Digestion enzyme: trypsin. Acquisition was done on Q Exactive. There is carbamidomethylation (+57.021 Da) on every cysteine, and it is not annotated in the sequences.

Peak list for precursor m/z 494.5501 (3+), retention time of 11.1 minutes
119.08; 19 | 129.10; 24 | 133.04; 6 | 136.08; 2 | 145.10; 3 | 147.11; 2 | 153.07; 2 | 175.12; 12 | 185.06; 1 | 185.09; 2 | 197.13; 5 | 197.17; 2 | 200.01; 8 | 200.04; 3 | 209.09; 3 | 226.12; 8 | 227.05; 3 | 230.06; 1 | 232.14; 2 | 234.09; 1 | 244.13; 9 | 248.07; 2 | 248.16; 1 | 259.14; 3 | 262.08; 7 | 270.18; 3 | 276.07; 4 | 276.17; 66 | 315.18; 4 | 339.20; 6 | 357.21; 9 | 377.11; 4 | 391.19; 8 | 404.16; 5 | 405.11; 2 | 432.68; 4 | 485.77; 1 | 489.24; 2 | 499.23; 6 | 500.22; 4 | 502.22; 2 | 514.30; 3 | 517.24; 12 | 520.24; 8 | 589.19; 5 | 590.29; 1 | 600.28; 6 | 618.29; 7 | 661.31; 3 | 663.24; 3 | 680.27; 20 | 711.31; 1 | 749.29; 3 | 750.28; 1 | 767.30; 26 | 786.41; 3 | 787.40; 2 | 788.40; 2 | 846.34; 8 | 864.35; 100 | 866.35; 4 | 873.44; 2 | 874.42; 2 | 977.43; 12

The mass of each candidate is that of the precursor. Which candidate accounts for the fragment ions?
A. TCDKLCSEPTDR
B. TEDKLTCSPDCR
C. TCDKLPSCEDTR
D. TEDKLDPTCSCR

C fits best. Matching b and y ions: 8 for A, 1 for B, 12 for C and 1 for D.

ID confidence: near certain
Annotated peaks:
175.12,y1
276.17,y2
391.19,y3
520.24,y4
680.27,y5
767.30,y6
864.35,y7
432.68,y7++
977.43,y8
262.08,b2
377.11,b3
618.29,b5
259.14,y2-NH3
502.22,y4-H2O
663.24,y5-NH3
749.29,y6-H2O
846.34,y7-H2O
600.28,b5-H2O
234.09,a2
590.29,a5
185.09,PS internal
230.06,SC-H2O internal
244.13,DK internal
248.07,SC internal
276.07,CD internal
357.21,DKL internal
404.16,CDK internal
405.11,CED internal
517.24,CDKL internal
589.19,PSCED internal
133.04,immonium C(cam)